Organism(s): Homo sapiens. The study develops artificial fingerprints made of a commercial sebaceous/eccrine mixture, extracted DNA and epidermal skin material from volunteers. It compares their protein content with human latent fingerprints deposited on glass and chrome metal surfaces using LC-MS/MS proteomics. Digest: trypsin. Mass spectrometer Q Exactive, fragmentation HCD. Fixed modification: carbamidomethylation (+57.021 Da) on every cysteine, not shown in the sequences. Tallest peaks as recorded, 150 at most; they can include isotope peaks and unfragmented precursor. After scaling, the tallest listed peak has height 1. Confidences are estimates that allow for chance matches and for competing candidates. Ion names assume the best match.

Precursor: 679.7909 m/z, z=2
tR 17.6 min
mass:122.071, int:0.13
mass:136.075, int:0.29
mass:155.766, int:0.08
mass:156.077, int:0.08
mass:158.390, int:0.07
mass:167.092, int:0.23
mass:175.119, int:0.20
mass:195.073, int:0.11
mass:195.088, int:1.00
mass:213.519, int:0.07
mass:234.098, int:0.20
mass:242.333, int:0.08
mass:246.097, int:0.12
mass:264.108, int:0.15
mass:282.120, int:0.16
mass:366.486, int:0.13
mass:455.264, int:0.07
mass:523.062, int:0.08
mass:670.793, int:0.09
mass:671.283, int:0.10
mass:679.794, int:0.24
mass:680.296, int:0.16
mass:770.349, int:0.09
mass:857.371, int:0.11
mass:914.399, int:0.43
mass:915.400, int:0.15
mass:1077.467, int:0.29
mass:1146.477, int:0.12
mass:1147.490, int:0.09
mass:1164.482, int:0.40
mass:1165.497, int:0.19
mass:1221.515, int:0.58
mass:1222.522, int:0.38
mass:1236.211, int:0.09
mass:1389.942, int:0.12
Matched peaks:
imm. Y	136.075
a(2)	167.092
y(1)	175.119
b(2)	195.088
b(3)-H2O	264.108
b(3)	282.120
precursor-H2O++	670.793
precursor-NH3++	671.283
precursor++	679.794
precursor++ isotope	680.296
y(8)	770.349
y(9)	857.371
y(10)	914.399
y(10) isotope	915.400
y(11)	1077.467
y(12)-H2O	1146.477
y(12)-H2O isotope	1147.490
y(12)	1164.482
y(13)	1221.515
y(13) isotope	1222.522
Call: HGSYGSGSSSGGYR
Chance of being right: 0.99
Modified residues: none
Formula: C55H79N19O22
Precursor mass error: +1.9 ppm
Intensity explained: 77%
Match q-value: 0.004
Source protein: Keratin, type II cytoskeletal 1 (KRT1, P04264)
Residues: 575-588
Species: Homo sapiens
Order not fixed by the main ion series: G7-Y13